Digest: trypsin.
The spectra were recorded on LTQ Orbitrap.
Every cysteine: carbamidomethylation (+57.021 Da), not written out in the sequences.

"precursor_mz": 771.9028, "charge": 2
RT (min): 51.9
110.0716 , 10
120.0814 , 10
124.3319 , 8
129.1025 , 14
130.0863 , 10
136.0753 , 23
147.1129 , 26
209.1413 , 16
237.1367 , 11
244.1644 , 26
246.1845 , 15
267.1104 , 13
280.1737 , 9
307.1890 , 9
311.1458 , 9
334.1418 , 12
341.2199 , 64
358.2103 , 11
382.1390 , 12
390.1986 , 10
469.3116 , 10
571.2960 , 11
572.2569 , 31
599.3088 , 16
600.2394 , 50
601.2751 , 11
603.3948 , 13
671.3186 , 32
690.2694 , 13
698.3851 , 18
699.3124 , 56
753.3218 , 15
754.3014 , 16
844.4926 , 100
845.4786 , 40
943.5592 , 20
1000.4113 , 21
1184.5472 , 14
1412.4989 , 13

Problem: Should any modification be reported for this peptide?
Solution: No, there is none to report.

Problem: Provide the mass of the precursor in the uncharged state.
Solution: 1541.791 Da, obtained as 2 × (m/z − 1.00728).

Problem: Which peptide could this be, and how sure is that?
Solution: FADEHVPGSPFLVK (prob. 0.99)

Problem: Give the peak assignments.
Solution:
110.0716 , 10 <imm. H>
120.0814 , 10 <imm. F>
124.3319 , 8 <unassigned>
129.1025 , 14 <y1-H2O>
130.0863 , 10 <y1-NH3>
136.0753 , 23 <unassigned>
147.1129 , 26 <y1>
209.1413 , 16 <int. HV-CO>
237.1367 , 11 <int. HV>
244.1644 , 26 <unassigned>
246.1845 , 15 <y2>
267.1104 , 13 <int. EH>
280.1737 , 9 <unassigned>
307.1890 , 9 <unassigned>
311.1458 , 9 <unassigned>
334.1418 , 12 <b3>
341.2199 , 64 <unassigned>
358.2103 , 11 <unassigned>
382.1390 , 12 <int. DEH>
390.1986 , 10 <unassigned>
469.3116 , 10 <unassigned>
571.2960 , 11 <unassigned>
572.2569 , 31 <unassigned>
599.3088 , 16 <unassigned>
600.2394 , 50 <b5>
601.2751 , 11 <unassigned>
603.3948 , 13 <y5>
671.3186 , 32 <a6>
690.2694 , 13 <unassigned>
698.3851 , 18 <unassigned>
699.3124 , 56 <b6>
753.3218 , 15 <unassigned>
754.3014 , 16 <unassigned>
844.4926 , 100 <y8>
845.4786 , 40 <unassigned>
943.5592 , 20 <y9>
1000.4113 , 21 <unassigned>
1184.5472 , 14 <b11>
1412.4989 , 13 <unassigned>